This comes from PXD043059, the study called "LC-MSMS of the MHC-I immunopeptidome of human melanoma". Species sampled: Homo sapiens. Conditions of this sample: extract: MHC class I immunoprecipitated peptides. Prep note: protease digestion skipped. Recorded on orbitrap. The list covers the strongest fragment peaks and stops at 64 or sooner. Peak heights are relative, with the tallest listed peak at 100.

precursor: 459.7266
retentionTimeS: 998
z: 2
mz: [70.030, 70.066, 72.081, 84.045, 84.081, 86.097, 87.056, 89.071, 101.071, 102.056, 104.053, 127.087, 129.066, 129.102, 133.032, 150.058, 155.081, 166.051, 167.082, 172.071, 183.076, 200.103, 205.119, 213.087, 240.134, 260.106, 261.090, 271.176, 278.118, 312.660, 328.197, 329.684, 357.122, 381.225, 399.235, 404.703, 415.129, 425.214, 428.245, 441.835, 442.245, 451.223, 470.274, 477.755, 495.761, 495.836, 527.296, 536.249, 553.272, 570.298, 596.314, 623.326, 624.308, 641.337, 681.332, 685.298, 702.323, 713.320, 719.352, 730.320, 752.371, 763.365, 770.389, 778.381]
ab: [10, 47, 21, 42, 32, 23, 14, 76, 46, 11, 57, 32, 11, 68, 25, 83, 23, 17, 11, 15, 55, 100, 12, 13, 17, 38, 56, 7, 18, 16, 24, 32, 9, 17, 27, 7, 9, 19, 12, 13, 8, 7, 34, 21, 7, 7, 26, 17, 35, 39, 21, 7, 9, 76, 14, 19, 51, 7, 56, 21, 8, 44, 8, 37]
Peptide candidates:
1) AQKAAGNQM - almost certain, 99%
Elemental formula: C36H63N13O13S
Theoretical neutral mass: 917.4389 Da
Precursor error: -0.3 ppm
Bond coverage: 7 of 8
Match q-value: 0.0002
Protein: Transport and Golgi organization protein 1 homolog (MIA3, Q5JRA6)
Position in protein: 559-567
Species: Homo sapiens
Measured neutral mass: 917.439 Da
Residues whose order the peaks leave open: A1-Q2
Labelled peaks:
| m/z | ion |
|---|---|
| 200.103 | b(2) |
| 150.058 | y(1) |
| 641.337 | b(7) |
| 104.053 | imm(M) |
| 719.352 | y(7) |
| 261.090 | y(2)-NH3 |
| 183.076 | b(2)-NH3 |
| 702.323 | y(7)-NH3 |
| 101.071 | imm(Q) |
| 84.045 | imm(Q-NH3) |
| 260.106 | y(2)-H2O |
| 470.274 | b(5) |
| 84.081 | imm(K-NH3) |
| 399.235 | b(4) |
| 527.296 | b(6) |
| 328.197 | b(3) |
| 278.118 | y(2) |
| 381.225 | b(4)-H2O |
| 312.660 | b(7)-NH3++ |
| 172.071 | int GN |
| 87.056 | imm(N) |
| 129.066 | int AG |
| 624.308 | b(7)-NH3 |
| 752.371 | b(8)-NH3 |
| 271.176 | int KAA |
| 623.326 | b(7)-H2O |